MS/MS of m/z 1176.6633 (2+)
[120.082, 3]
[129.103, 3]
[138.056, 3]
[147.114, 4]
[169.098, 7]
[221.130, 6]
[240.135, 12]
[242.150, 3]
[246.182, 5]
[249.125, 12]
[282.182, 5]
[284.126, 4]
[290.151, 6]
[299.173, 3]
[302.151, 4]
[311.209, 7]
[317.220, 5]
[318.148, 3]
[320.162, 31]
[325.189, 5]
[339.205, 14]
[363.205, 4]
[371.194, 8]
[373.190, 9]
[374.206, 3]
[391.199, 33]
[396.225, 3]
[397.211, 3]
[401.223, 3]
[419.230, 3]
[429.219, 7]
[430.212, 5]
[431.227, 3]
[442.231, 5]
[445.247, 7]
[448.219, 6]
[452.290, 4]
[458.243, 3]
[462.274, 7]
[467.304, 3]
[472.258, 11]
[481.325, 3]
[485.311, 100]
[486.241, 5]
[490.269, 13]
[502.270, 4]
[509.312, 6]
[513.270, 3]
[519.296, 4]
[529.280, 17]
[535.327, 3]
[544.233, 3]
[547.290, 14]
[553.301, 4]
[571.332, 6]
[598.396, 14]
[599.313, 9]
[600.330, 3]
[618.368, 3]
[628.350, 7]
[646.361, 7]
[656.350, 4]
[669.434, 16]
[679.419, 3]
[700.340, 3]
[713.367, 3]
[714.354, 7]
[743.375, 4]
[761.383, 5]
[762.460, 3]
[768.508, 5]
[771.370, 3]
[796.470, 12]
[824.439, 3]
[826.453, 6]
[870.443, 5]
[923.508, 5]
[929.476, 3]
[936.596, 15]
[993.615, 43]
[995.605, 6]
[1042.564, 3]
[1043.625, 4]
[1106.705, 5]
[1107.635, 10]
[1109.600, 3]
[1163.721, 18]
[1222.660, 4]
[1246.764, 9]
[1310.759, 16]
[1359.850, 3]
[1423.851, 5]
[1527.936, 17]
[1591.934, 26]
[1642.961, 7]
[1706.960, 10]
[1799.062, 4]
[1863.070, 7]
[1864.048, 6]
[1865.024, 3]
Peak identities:
m/z 147.114: y1
m/z 246.182: y2
m/z 317.220: y3
m/z 485.311: y5
m/z 598.396: y6
m/z 669.434: y7
m/z 768.508: y8
m/z 936.596: y10
m/z 993.615: y11
m/z 1106.705: y12
m/z 1163.721: y13
m/z 1310.759: y14
m/z 1423.851: y15
m/z 1591.934: y17
m/z 796.470: y17^2+
m/z 1706.960: y18
m/z 249.125: b2
m/z 320.162: b3
m/z 391.199: b4
m/z 490.269: b5
m/z 547.290: b6
m/z 646.361: b7
m/z 761.383: b8
m/z 929.476: b10
m/z 1042.564: b11
m/z 129.103: y1-18
m/z 1246.764: y14-64
m/z 1359.850: y15-64
m/z 1527.936: y17-64
m/z 1642.961: y18-64
m/z 1799.062: y20-64
m/z 923.508: y20-17^2+
m/z 302.151: b3-18
m/z 373.190: b4-18
m/z 472.258: b5-18
m/z 529.280: b6-18
m/z 628.350: b7-18
m/z 743.375: b8-18
m/z 221.130: a2
m/z 363.205: a4
m/z 462.274: a5
m/z 519.296: a6
m/z 618.368: a7
m/z 169.098: int(PA)
m/z 240.135: int(PAA)
m/z 242.150: int(AAV)
m/z 282.182: int(PAI)
m/z 284.126: int(DPA)
m/z 290.151: int(FAA)
m/z 299.173: int(AAVG)
m/z 318.148: int(IM[+15.9949]G)
m/z 325.189: int(GIGP)
m/z 339.205: int(IGPA)
m/z 371.194: int(VGVD)
m/z 397.211: int(DPAI)
m/z 429.219: int(PAIM[+15.9949])
m/z 452.290: int(PAVAI)
m/z 486.241: int(PAIM[+15.9949]G)
m/z 120.082: imm(F)
Assignment: TFAAVGVDPAIM[+15.9949]GIGPAVAIPAAVK
Posterior probability: 0.99
Modified residues: oxidation on M12
Monoisotopic mass: 2351.2923 Da
Explained intensity: 78%
Backbone bonds with an ion: 20 of 24
From protein: 3-ketoacyl-CoA thiolase 2, peroxisomal (PED1, Q56WD9)
Taxon: Arabidopsis thaliana
Precursor neutral mass: 2351.312 Da
Order not shown by the fragments: T1-F2, P9-A10, P16-A17, P21-A22

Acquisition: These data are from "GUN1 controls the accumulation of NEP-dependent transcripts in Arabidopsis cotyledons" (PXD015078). The sample comes from Arabidopsis thaliana. Sample details: strain: Col-0; genotype: wild type; material: seedlings (cotyledons); treatment: lincomycin; time: 6 days after sowing; extract: soluble protein fraction. The proteins underwent trypsin digestion. Source instrument: Q Exactive.